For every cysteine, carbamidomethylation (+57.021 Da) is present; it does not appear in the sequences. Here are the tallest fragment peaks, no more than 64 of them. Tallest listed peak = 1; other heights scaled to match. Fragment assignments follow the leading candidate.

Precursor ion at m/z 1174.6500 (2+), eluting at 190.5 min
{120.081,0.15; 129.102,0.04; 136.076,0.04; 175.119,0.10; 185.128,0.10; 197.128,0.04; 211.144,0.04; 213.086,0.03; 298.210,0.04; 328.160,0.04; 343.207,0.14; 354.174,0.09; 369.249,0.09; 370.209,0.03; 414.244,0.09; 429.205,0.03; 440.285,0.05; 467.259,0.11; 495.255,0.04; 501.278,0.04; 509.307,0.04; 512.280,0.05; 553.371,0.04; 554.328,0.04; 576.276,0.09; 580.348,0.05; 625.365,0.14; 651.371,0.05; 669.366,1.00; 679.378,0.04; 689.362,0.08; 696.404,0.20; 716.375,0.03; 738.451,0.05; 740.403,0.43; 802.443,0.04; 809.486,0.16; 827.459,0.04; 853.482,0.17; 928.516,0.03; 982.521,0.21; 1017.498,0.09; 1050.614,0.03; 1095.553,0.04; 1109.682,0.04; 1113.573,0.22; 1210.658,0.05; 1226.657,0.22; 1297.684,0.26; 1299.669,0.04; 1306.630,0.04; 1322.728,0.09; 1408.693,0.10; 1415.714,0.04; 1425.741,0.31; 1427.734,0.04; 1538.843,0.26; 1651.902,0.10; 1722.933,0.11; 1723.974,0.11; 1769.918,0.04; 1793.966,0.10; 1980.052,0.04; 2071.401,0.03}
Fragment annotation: 175.12 y(1) | 343.21 y(3) | 414.24 y(4) | 501.28 y(5) | 669.37 y(7) | 740.40 y(8) | 853.48 y(9) | 982.52 y(10) | 1113.57 y(11) | 1226.66 y(12) | 1297.68 y(13) | 1425.74 y(14) | 1538.84 y(15) | 1651.90 y(16) | 1722.93 y(17) | 1793.97 y(18) | 185.13 b(2) | 298.21 b(3) | 369.25 b(4) | 554.33 b(6) | 625.37 b(7) | 696.40 b(8) | 809.49 b(9) | 1050.61 b(11) | 1095.55 y(11)-H2O | 679.38 b(8)-NH3 | 328.16 int(AGQA) | 370.21 int(LAGQ) | 495.26 int(PASAPA)
Top candidate: ALLAGQAALLQALMELAPASAPAR as its M+1 isotope - fairly confident, 90%
Modifications: none | Elemental formula: C104H179N29O30S | Share of listed intensity explained: 71% | Source protein: Protein HGH1 homolog (HGH1, Q9BTY7) | Species: Homo sapiens | Order taken from the database: A1-L2, G5-Q6, P18-A19, P22-A23

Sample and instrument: Material from Homo sapiens was analysed. Conditions of this sample: run type: fraction series; strain: HEK293; material: cells; dose: 1 mg peptide; fraction: 04. The protease used was trypsin. Fragmentation | HCD.